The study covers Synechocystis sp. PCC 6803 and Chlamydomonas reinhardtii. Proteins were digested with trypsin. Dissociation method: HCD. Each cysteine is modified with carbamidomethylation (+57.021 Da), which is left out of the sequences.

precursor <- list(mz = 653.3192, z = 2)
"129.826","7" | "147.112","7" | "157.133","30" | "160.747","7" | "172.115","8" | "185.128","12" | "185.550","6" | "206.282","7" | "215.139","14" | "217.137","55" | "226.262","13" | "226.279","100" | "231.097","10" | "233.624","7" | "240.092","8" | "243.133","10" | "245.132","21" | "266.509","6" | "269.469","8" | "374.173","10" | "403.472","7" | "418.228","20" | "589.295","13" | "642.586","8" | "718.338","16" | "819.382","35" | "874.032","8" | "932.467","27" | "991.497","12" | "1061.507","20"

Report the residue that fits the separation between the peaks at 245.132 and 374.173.
The peaks are 129.041 apart, matching glutamate (E) with residue mass 129.043.

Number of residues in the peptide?
Length: 12 residues.

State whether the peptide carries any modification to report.
Modifications to report: none.

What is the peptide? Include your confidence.
MLELTEGNPSSK [0.99]

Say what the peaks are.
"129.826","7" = ? | "147.112","7" = y1 | "157.133","30" = ? | "160.747","7" = ? | "172.115","8" = ? | "185.128","12" = ? | "185.550","6" = ? | "206.282","7" = ? | "215.139","14" = int LT | "217.137","55" = a2 | "226.262","13" = ? | "226.279","100" = ? | "231.097","10" = int TE | "233.624","7" = ? | "240.092","8" = ? | "243.133","10" = int LE | "245.132","21" = b2 | "266.509","6" = ? | "269.469","8" = ? | "374.173","10" = b3 | "403.472","7" = ? | "418.228","20" = y4 | "589.295","13" = y6 | "642.586","8" = ? | "718.338","16" = y7 | "819.382","35" = y8 | "874.032","8" = ? | "932.467","27" = y9 | "991.497","12" = ? | "1061.507","20" = y10

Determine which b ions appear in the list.
b2 and b3.

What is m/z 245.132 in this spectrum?
The signal at m/z 245.132 is annotated b2: the first 2 residues (ML), charge 1+.

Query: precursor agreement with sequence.
The m/z calculates to 653.3214, so the error is -3.3 ppm.

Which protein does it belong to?
DNA-directed RNA polymerase subunit beta N-terminal section (rpoB1, Q8HTL6, Chlamydomonas reinhardtii), residues 374 to 385.